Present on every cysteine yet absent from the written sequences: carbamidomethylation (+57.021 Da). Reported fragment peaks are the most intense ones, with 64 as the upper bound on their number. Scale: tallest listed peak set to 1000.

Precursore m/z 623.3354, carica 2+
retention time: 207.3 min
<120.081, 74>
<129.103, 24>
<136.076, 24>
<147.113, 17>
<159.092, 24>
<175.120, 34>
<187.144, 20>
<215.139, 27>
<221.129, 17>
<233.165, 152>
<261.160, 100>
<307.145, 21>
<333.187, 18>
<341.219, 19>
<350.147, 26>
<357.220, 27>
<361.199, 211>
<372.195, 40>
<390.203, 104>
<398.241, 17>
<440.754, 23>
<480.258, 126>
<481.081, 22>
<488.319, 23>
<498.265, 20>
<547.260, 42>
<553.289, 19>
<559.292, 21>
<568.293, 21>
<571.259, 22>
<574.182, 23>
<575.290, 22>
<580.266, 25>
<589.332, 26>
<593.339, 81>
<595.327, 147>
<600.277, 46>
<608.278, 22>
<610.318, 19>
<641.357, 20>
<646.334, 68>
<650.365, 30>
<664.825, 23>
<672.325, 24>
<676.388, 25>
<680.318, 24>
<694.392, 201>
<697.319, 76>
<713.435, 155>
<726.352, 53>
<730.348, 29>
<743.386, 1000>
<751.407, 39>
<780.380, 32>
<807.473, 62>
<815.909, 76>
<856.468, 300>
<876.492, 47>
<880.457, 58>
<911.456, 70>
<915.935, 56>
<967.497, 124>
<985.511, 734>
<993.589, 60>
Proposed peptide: FIELPVADWR (0.99)
PTMs: none; Formula: C60H88N14O15; Share of listed intensity explained: 60%; Bond coverage: 7 of 9; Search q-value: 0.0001
Marked peaks: 743.386: y6; 985.511: y8; 856.468: y7; 361.199: y2; 233.165: a2; 967.497: y8-H2O; 390.203: b3; 261.160: b2; 120.081: imm(F); 646.334: y5; 726.352: y6-NH3; 547.260: y4; 372.195: y6^2+; 175.120: y1; 159.092: imm(W)

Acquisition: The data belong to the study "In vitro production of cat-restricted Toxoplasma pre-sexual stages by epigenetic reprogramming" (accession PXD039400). Organisms in this study: Homo sapiens and Toxoplasma gondii RH. The study tests whether the transcription factors AP2XII-1 and AP2XI-2 repress merozoite genes in Toxoplasma tachyzoites. Human fibroblasts were infected with an RH strain in which both factors carry auxin-inducible degrons. The cells were treated with indole-3-acetic acid for 24, 32 or 48 h or mock-treated, and whole-proteome changes were measured in three biological replicates per condition. Experimental condition: strain: RH AP2XII-1 mAID / AP2XI-2 mAID; material: infected human foreskin fibroblast cells; genotype: AP2XII-1 and AP2XI-2 conditional double knockdown (auxin-inducible degron); treatment: indole-3-acetic acid (AP2 depletion); time: 48 h; medium: DMEM with 10% fetal bovine serum. For digestion, trypsin was used. The instrument was Q Exactive HF.